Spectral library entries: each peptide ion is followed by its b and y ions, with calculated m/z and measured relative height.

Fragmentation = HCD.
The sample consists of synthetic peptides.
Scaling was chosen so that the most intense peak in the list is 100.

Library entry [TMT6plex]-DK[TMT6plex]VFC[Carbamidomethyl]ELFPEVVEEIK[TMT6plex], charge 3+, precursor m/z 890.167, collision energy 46
345.197: 22 <b1>
351.731: 14 <b2^2>
376.276: 56 <y1>
401.265: 20 <b3^2>
473.295: 1 <y6^2>
474.800: 30 <b4^2>
489.360: 33 <y2>
554.815: 57 <b5^2>
618.402: 23 <y3>
619.336: 100 <b6^2>
675.878: 23 <b7^2>
702.455: 19 <b2>
747.445: 23 <y4>
749.412: 4 <b8^2>
801.523: 14 <b3>
846.513: 16 <y5>
862.460: 2 <b10^2>
945.582: 5 <y6>
948.592: 10 <b4>
1074.624: 2 <y7>
1108.623: 6 <b5>
1171.677: 5 <y8>
1237.665: 16 <b6>
1350.749: 4 <b7>

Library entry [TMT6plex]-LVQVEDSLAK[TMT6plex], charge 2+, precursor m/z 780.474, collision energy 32
343.254: 100 <b1>
376.276: 61 <y1>
442.323: 69 <b2>
447.313: 38 <y2>
560.397: 12 <y3>
570.381: 57 <b3>
647.429: 61 <y4>
669.450: 23 <b4>
762.456: 18 <y5>
798.492: 13 <b5>
891.498: 22 <y6>
913.519: 30 <b6>
990.567: 16 <y7>
1000.551: 9 <b7>
1113.635: 8 <b8>
1118.625: 17 <y8>
1184.672: 10 <b9>
1217.694: 22 <y9>

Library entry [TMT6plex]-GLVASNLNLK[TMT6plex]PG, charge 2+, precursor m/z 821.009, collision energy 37
173.092: 6 <y2>
287.192: 31 <b1>
400.276: 69 <b2>
499.344: 67 <b3>
530.350: 33 <y3>
570.381: 40 <b4>
643.434: 10 <y4>
657.413: 19 <b5>
734.966: 100 <b10^2>
757.477: 10 <y5>
771.456: 36 <b6>
870.561: 5 <y6>
884.540: 22 <b7>
984.604: 4 <y7>
998.583: 37 <b8>
1071.636: 7 <y8>
1111.667: 23 <b9>
1142.673: 8 <y9>
1241.741: 5 <y10>
1354.826: 1 <y11>

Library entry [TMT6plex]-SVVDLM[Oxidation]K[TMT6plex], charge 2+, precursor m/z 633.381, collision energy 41
317.202: 57 <b1>
376.276: 51 <y1>
416.271: 53 <b2>
515.339: 25 <b3>
523.311: 1 <y2>
630.366: 100 <b4>
636.395: 4 <y3>
743.450: 22 <b5>
751.422: 1 <y4>

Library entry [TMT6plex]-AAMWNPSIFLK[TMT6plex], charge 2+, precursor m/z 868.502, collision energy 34
301.207: 61 <b1>
372.244: 93 <b2>
376.276: 90 <y1>
467.302: 2 <y6^2>
489.360: 39 <y2>
503.285: 100 <b3>
636.428: 51 <y3>
689.364: 41 <b4>
749.512: 10 <y4>
803.407: 69 <b5>
836.544: 8 <y5>
900.460: 3 <b6>
933.597: 65 <y6>
987.492: 9 <b7>
1047.640: 21 <y7>
1100.576: 10 <b8>
1233.719: 12 <y8>
1247.644: 6 <b9>
1360.729: 4 <b10>
1364.760: 5 <y9>
1435.797: 4 <y10>

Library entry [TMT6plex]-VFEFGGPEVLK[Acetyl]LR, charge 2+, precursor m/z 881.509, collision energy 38
175.119: 51 <y1>
288.203: 9 <y2>
329.239: 100 <b1>
458.309: 7 <y3>
476.307: 32 <b2>
571.393: 6 <y4>
605.350: 46 <b3>
670.461: 17 <y5>
752.418: 12 <b4>
809.440: 10 <b5>
866.461: 19 <b6>
896.556: 7 <y7>
953.578: 7 <y8>
1010.599: 14 <y9>
1092.556: 10 <b8>
1157.668: 13 <y10>
1191.625: 6 <b9>
1286.710: 5 <y11>
1304.709: 3 <b10>
1433.779: 7 <y12>
1587.898: 3 <b12>

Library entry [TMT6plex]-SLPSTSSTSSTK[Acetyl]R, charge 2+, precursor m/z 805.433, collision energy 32
175.119: 27 <y1>
317.202: 59 <b1>
345.224: 3 <y2>
430.286: 100 <b2>
446.272: 2 <y3>
527.339: 3 <b3>
533.304: 3 <y4>
590.794: 6 <y11^2>
614.371: 5 <b4>
620.336: 5 <y5>
647.336: 6 <y12^2>
715.419: 7 <b5>
721.384: 4 <y6>
802.451: 7 <b6>
808.416: 7 <y7>
889.483: 5 <b7>
895.448: 8 <y8>
990.531: 6 <b8>
996.496: 6 <y9>
1077.562: 4 <b9>
1083.528: 7 <y10>
1164.595: 5 <b10>
1180.580: 93 <y11>
1265.642: 5 <b11>
1293.664: 14 <y12>
1435.748: 6 <b12>

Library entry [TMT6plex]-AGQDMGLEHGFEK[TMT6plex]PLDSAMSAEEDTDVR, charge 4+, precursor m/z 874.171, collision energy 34
175.119: 15 <y1>
274.187: 100 <y2>
301.207: 5 <b1>
490.262: 16 <y4>
584.785: 20 <b9^2>
601.314: 42 <b4>
605.289: 4 <y5>
613.295: 12 <b10^2>
620.322: 21 <b13^3>
686.829: 4 <b11^2>
690.368: 3 <b15^3>
728.710: 13 <b16^3>
734.332: 9 <y6>
751.351: 8 <b12^2>
757.721: 5 <b17^3>
781.400: 19 <b18^3>
789.376: 37 <b6>
821.727: 12 <y20^3>
825.080: 10 <b19^3>
863.374: 12 <y7>
902.460: 20 <b7>
920.784: 7 <b22^3>
929.980: 10 <b13^2>
934.411: 12 <y8>
996.991: 8 <y16^2>
1021.443: 20 <y9>
1031.503: 53 <b8>
1061.512: 4 <y17^2>
1092.562: 9 <b16^2>
1135.046: 11 <y18^2>
1152.484: 10 <y10>
1163.557: 35 <y19^2>
1232.087: 13 <y20^2>
1310.553: 21 <y12>
1635.717: 5 <y15>

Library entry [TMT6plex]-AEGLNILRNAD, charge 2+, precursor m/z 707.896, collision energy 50
134.045: 4 <y1>
205.082: 4 <y2>
301.207: 33 <b1>
319.125: 2 <y3>
430.250: 36 <b2>
475.226: 7 <y4>
487.271: 74 <b3>
548.837: 2 <b8^2>
588.310: 4 <y5>
600.355: 55 <b4>
701.394: 3 <y6>
714.398: 100 <b5>
815.437: 2 <y7>
827.482: 11 <b6>
940.567: 2 <b7>
985.543: 4 <y9>